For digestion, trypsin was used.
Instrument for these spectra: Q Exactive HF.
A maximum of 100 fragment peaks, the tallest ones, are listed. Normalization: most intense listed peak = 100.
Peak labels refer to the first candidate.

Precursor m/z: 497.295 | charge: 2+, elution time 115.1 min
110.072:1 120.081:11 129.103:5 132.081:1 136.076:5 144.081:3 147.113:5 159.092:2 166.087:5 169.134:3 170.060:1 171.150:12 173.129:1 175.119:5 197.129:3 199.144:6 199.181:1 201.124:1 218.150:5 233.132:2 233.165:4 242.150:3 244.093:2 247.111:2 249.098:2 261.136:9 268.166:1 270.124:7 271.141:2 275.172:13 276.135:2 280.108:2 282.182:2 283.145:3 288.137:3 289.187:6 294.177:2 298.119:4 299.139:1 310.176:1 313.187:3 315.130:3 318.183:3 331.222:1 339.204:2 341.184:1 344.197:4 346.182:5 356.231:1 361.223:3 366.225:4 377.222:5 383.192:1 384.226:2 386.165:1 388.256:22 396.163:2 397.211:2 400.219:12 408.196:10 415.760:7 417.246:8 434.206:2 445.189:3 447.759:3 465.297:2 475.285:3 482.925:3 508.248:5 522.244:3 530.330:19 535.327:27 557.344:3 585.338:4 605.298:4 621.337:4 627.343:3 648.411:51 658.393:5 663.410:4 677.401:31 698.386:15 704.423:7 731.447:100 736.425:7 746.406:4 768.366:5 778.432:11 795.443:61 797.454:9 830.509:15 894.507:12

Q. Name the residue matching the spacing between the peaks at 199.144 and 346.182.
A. The residue mass of methionine (M) with oxidation is 147.035, which matches the gap of 147.038.

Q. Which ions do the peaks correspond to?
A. y7-CH4SO at 731.447; y7 at 795.443; y6 at 648.411; y5 at 535.327; y4 at 388.256; y8-CH4SO at 830.509; y3 at 275.172; a2 at 171.150; y8 at 894.507; imm. F at 120.081; M[+15.9949]LF internal at 408.196; y8-CH4SO 2+ at 415.760; b2 at 199.144; b3 at 346.182; y1-H2O at 129.103; y2 at 218.150; y1 at 147.113; LGA internal at 242.150; y8 2+ at 447.759; a3 at 318.183; b3-CH4SO at 282.182; parent-CH4SO 2+ at 465.297; y2-NH3 at 201.124; y5 2+ at 268.166

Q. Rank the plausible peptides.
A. VVM[+15.9949]LFLGAK (0.99)
Further peaks fit a co-eluting peptide: EWFLQAAK/2 at m/z 496.76, with y3 at 289.187; y4 at 417.246; y5 at 530.330; y6 at 677.401